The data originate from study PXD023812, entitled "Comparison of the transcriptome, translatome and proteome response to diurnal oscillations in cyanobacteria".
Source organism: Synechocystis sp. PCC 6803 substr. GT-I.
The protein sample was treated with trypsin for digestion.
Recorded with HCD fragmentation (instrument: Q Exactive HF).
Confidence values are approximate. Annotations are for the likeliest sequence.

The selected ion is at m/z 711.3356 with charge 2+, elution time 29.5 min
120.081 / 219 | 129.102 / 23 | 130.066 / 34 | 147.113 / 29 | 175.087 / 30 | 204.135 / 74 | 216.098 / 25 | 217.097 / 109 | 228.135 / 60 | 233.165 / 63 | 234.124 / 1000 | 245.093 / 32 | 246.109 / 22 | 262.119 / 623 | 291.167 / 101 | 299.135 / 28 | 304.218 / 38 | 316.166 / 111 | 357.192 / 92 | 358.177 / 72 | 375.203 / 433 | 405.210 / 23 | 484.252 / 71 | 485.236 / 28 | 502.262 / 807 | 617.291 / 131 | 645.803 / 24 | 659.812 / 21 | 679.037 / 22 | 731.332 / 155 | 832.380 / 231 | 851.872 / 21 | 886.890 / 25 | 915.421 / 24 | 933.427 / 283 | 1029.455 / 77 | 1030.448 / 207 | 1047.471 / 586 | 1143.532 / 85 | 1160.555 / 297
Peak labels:
m/z 147.113: y1+
m/z 204.135: y2+
m/z 291.167: y3+
m/z 405.210: y4+
m/z 502.262: y5+
m/z 617.291: y6+
m/z 731.332: y7+
m/z 832.380: y8+
m/z 933.427: y9+
m/z 1047.471: y10+
m/z 1160.555: y11+
m/z 262.119: b2+
m/z 375.203: b3+
m/z 129.102: y1-H2O+
m/z 484.252: y5-H2O+
m/z 485.236: y5-NH3+
m/z 915.421: y9-H2O+
m/z 1029.455: y10-H2O+
m/z 1030.448: y10-NH3+
m/z 1143.532: y11-NH3+
m/z 645.803: y12-NH3++
m/z 245.093: b2-NH3+
m/z 357.192: b3-H2O+
m/z 358.177: b3-NH3+
m/z 234.124: a2+
m/z 216.098: internal NT
m/z 228.135: internal LN
m/z 299.135: internal PNS
m/z 120.081: imm(F)
Leading candidate: NFLNTTNDPNSGK (prob. 99%)
Elemental formula: C59H92N18O23
Monoisotopic mass: 1420.6583 Da
Precursor error: -1.1 ppm
Share of listed intensity explained: 92%
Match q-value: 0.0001
Observed mass: 1420.657 Da